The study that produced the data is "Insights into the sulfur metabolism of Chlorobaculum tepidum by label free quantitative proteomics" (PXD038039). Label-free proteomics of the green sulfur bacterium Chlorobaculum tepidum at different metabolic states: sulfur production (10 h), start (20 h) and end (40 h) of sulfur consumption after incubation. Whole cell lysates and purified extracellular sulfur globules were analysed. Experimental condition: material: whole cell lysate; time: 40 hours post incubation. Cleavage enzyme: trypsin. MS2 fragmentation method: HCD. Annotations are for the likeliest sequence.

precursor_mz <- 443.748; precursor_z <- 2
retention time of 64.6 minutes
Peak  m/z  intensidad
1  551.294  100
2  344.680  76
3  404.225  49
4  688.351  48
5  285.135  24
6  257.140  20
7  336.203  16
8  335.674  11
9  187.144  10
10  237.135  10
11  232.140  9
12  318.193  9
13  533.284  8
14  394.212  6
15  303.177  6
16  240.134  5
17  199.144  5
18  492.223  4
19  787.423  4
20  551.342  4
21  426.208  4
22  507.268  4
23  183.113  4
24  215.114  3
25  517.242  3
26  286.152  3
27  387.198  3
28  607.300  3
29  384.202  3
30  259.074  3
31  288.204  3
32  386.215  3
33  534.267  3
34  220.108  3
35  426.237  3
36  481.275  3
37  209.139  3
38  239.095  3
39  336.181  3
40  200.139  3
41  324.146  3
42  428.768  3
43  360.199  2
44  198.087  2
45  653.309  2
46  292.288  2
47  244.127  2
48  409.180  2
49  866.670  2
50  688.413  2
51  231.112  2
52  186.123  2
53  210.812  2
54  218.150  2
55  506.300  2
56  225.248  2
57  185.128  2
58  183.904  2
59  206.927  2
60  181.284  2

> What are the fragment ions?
[(232.140, "y(2)"), (303.177, "y(3)"), (404.225, "y(4)"), (551.294, "y(5)"), (688.351, "y(6)"), (344.680, "y(6)^2+"), (787.423, "y(7)"), (394.212, "y(7)^2+"), (199.144, "b(2)"), (336.203, "b(3)"), (215.114, "y(2)-NH3"), (286.152, "y(3)-NH3"), (386.215, "y(4)-H2O"), (387.198, "y(4)-NH3"), (533.284, "y(5)-H2O"), (534.267, "y(5)-NH3"), (335.674, "y(6)-H2O^2+"), (318.193, "b(3)-H2O"), (209.139, "internal VH-CO"), (237.135, "internal VH"), (257.140, "internal HF-CO"), (285.135, "internal HF"), (384.202, "internal VHF")]

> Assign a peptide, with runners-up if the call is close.
  VVHFTAGR (prob. 99%)

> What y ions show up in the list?
y2, y3, y4, y5, y6 and y7.

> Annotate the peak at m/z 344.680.
The ion y(6)^2+ accounts for m/z 344.680: the last 6 residues (HFTAGR), charge 2+.

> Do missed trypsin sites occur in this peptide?
None present.